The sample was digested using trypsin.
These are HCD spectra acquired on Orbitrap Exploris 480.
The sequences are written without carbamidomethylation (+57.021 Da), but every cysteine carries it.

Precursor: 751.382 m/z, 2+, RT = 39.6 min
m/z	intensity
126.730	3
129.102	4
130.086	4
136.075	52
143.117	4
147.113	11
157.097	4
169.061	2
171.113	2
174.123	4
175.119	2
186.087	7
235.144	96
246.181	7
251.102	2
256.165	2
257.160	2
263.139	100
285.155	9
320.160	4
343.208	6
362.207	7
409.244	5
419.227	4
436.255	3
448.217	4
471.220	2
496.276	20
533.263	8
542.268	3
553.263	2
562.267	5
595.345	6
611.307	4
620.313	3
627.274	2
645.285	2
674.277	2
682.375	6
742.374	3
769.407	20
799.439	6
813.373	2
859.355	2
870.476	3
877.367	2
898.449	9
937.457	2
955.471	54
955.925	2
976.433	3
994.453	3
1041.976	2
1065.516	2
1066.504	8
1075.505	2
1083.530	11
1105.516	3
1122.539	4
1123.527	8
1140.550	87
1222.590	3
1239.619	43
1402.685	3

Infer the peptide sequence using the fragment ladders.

Neutral mass 1500.749 Da (precursor m/z 751.382, 2+).

y ladder as read from the C-terminus, with water plus a proton (19.018) as the base:
y1 147.113: +128.095 = K
y2 246.181: +99.068 = V
y3 409.244: +163.063 = Y
y4 496.276: +87.032 = S
y5 595.345: +99.069 = V
y6 682.375: +87.030 = S
y7 769.407: +87.032 = S
y8 898.449: +129.042 = E
y9 955.471: +57.022 = G
y10 1083.530: +128.059 = Q
y11 1140.550: +57.020 = G
y12 1239.619: +99.069 = V
y13 1402.685: +163.066 = Y
Delta mass, final y ion to intact peptide (MH+): 99.07 = V

From the N-terminus, the b series, with one proton (1.007) as its origin:
b2 263.139: +262.132 = tentatively V + Y, order unknown
b3 362.207: +99.068 = V
b4 419.227: +57.020 = G

It matches VYVGQGESSVSYVK, which is 1500.746 Da by calculation.

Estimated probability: 99%
Annotated peaks:
- 129.102: y1-H2O+
- 130.086: y1-NH3+
- 136.075: Imm-Y
- 147.113: y1+
- 157.097: VG internal
- 186.087: GQ internal
- 235.144: a2+
- 246.181: y2+
- 251.102: SY internal
- 263.139: b2+
- 285.155: VGQ internal
- 320.160: YVG internal
- 362.207: b3+
- 409.244: y3+
- 419.227: b4+
- 448.217: YVGQ internal
- 496.276: y4+
- 533.263: y10-H2O++
- 542.268: y10++
- 562.267: y11-NH3++
- 595.345: y5+
- 611.307: y12-H2O++
- 620.313: y12++
- 682.375: y6+
- 742.374: precursor-H2O++
- 769.407: y7+
- 898.449: y8+
- 937.457: y9-H2O+
- 955.471: y9+
- 1065.516: y10-H2O+
- 1066.504: y10-NH3+
- 1075.505: b11-H2O+
- 1083.530: y10+
- 1122.539: y11-H2O+
- 1123.527: y11-NH3+
- 1140.550: y11+
- 1222.590: y12-NH3+
- 1239.619: y12+
- 1402.685: y13+